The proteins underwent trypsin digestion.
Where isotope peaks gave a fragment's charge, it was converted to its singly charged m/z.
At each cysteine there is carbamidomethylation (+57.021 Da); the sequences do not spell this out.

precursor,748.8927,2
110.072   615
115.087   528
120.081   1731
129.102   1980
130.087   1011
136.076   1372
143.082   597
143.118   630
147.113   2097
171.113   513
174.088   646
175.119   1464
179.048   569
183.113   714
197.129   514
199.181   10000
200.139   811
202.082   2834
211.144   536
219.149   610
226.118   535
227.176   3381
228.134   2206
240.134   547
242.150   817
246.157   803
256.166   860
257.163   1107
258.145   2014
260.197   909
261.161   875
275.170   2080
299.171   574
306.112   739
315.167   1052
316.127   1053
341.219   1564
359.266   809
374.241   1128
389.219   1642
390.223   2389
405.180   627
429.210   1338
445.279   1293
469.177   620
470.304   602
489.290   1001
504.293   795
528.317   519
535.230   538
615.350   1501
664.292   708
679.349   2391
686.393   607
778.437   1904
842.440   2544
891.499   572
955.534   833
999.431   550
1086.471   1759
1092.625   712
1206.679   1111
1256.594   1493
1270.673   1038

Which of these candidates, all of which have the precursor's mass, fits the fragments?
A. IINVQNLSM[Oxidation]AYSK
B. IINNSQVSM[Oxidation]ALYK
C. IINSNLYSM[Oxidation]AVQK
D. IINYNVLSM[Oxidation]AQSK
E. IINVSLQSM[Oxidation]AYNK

Candidate C.

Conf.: 99%
Assignments: y1-H2O = 129.102, y1-NH3 = 130.087, Imm-Y = 136.076, y1 = 147.113, a2 = 199.181, b2 = 227.176, y2-H2O = 257.163, y2-NH3 = 258.145, y2 = 275.170, int AVQ = 299.171, int SM[Oxidation]A = 306.112, int INS = 315.167, int NSN = 316.127, b3 = 341.219, y3 = 374.241, int SM[Oxidation]AV = 405.180, int INSN = 429.210, y4 = 445.279, int YSM[Oxidation]A = 469.177, y5-CH4SO = 528.317, y6-CH4SO = 615.350, y6 = 679.349, y8-CH4SO = 891.499